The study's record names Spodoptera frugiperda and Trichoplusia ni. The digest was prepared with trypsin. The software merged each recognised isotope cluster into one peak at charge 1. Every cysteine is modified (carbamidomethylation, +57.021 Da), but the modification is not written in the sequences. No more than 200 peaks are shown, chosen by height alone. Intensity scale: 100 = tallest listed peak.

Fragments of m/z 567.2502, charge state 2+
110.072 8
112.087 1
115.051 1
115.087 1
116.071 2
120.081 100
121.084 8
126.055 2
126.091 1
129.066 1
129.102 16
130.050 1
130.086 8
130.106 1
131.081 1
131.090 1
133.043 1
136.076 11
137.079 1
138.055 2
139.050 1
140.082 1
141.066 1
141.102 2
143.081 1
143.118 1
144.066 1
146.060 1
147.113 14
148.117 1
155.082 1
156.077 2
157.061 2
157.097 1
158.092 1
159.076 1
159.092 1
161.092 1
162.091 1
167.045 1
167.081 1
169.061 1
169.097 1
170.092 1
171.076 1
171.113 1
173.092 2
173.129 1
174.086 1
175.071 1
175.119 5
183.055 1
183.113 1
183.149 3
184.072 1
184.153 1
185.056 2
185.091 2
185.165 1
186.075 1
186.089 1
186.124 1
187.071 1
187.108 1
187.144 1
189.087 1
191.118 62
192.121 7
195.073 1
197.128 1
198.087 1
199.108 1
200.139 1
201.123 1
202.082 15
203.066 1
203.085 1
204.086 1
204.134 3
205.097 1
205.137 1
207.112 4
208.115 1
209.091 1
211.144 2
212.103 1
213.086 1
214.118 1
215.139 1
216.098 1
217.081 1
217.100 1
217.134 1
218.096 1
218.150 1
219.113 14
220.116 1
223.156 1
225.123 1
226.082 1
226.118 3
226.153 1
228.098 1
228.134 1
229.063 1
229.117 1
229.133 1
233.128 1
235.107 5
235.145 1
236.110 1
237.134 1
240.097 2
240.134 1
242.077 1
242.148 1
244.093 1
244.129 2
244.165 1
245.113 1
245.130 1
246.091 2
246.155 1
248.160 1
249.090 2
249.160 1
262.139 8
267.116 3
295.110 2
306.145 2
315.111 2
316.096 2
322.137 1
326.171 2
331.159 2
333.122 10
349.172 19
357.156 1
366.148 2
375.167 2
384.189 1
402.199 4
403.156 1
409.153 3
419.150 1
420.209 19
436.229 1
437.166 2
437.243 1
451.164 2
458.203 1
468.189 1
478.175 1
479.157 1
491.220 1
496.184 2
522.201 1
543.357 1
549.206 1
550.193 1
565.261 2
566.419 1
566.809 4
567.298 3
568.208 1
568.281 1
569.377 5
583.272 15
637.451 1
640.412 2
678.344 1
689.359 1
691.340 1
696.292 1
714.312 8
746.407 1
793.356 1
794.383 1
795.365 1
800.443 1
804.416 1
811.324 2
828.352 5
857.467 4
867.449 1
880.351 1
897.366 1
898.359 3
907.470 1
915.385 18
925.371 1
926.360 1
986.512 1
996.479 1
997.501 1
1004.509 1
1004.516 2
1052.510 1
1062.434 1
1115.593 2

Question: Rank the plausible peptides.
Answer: AFSNMYASDK, secure

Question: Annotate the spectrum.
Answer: [(120.081, "F immonium"), (121.084, "F immonium isotope"), (129.102, "y1-18"), (130.086, "y1-17"), (130.106, "y1-18 isotope"), (131.081, "internal AS-28"), (131.090, "y1-17 isotope"), (136.076, "Y immonium"), (137.079, "Y immonium isotope"), (141.066, "internal AS-18"), (147.113, "y1"), (148.117, "y1 isotope"), (159.076, "internal AS"), (174.086, "internal SN-28"), (175.071, "internal SD-28"), (184.072, "internal SN-18"), (185.056, "internal SD-18"), (191.118, "a2"), (192.121, "a2 isotope"), (202.082, "internal SN"), (203.066, "internal SD"), (203.085, "internal SN isotope"), (207.112, "internal FS-28"), (208.115, "internal FS-28 isotope"), (218.096, "internal NM-28"), (219.113, "b2"), (220.116, "b2 isotope"), (235.107, "internal FS"), (236.110, "internal FS isotope"), (244.129, "y2-18"), (245.113, "y2-17"), (245.130, "y2-18 isotope"), (246.091, "internal NM"), (262.139, "y2"), (267.116, "internal MY-28"), (295.110, "internal MY"), (306.145, "b3"), (315.111, "internal SNM-18"), (322.137, "internal YAS"), (331.159, "y3-18"), (333.122, "internal SNM"), (349.172, "y3"), (366.148, "internal MYA"), (402.199, "y4-18"), (409.153, "internal NMY"), (420.209, "y4"), (437.166, "internal YASD"), (496.184, "internal SNMY"), (565.261, "y5-18"), (583.272, "y5"), (714.312, "y6"), (811.324, "y7-17"), (828.352, "y7"), (898.359, "y8-17"), (915.385, "y8")]

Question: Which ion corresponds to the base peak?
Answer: m/z: 120.081 | Ion: F immonium | Description: the immonium ion of phenylalanine

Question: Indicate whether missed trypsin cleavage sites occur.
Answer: There are none.

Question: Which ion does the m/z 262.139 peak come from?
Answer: The ion y2 accounts for m/z 262.139: the last 2 residues (DK), charge 1+.